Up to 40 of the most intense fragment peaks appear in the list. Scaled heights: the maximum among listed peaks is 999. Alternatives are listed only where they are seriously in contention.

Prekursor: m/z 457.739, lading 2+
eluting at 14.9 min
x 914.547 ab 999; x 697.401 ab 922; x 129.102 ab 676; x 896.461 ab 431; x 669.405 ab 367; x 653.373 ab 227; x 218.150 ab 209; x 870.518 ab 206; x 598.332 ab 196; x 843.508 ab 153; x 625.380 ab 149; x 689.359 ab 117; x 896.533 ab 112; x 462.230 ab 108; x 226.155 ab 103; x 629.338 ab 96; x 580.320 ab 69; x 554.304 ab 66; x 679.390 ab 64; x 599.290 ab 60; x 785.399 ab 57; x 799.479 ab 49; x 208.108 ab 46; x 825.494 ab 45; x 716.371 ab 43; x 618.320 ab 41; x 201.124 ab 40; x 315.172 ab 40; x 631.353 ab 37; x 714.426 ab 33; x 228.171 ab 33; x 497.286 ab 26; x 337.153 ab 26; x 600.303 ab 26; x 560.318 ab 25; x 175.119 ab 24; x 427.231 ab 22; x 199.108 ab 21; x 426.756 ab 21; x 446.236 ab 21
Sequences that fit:
1) QPAGVESAR (good)
Modified residues: none | Formula: C37H63N13O14 | Calculated monoisotopic mass: 913.4617 Da | Bond coverage: 4 of 8 | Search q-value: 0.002 | Protein match: Protein bicaudal C homolog 1 (BICC1, Q9H694) | Observed mass: 913.463 Da | Order not fixed by the main ion series: Q1-P2, G4-V5, E6-A8
Interpreted peaks:
* 175.119 = y1
* 462.230 = y4
* 618.320 = y6
* 689.359 = y7
* 315.172 = y3-H2O
* 600.303 = y6-H2O
* 208.108 = b2-H2O
* 337.153 = b4-NH3

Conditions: The specimen is from Homo sapiens. No protease digestion was performed before the peptides were measured. The peptides were measured on Orbitrap Ascend.